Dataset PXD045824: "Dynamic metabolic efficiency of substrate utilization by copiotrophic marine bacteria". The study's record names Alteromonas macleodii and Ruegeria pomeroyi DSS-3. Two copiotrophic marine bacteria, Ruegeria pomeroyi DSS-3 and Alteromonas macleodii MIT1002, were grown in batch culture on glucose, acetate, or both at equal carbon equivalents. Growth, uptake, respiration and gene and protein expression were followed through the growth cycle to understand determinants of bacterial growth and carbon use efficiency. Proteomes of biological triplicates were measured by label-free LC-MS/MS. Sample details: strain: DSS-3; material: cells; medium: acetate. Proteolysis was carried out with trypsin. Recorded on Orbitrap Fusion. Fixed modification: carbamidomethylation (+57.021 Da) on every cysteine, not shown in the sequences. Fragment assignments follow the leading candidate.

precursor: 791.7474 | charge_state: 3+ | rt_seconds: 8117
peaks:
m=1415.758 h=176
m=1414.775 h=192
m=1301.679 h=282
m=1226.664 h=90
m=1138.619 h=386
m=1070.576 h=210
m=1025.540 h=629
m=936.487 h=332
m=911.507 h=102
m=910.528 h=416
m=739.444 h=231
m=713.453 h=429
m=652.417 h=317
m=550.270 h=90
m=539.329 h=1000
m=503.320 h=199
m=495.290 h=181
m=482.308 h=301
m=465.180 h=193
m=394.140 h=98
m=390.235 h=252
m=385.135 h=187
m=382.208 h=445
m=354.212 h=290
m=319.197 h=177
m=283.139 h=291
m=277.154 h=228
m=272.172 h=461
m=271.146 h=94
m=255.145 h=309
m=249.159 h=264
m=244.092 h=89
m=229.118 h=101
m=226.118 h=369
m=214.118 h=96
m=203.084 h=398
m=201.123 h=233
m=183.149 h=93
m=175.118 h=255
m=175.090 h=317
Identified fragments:
mz,ion
175.118,y1 +R
272.172,y2 +P
482.308,y4 +PL
539.329,y5 +G
652.417,y6 +L
739.444,y7 +S
1025.540,y10 +DGN
1138.619,y11 +L
1301.679,y12 +Y
1414.775,y13 +L
203.084,b2 +AM
465.180,b4 +FD
255.145,y2-NH3
175.090,a2
201.123,internal SL
226.118,internal PQ
229.118,internal DL
249.159,internal LY-CO
277.154,internal LY
283.139,internal PQG
382.208,internal PQGV
394.140,internal MFD
495.290,internal PQGVL
Possible identities:
1. AMFDLPQGVLYLDGNSLGPLPR - almost certain
Mods: none
Intensity explained: 69%
Protein match: Kynureninase (kynU, Q5LPM4)
Position in protein: 13-34
Organism: Ruegeria pomeroyi
Measured neutral mass: 2372.220 Da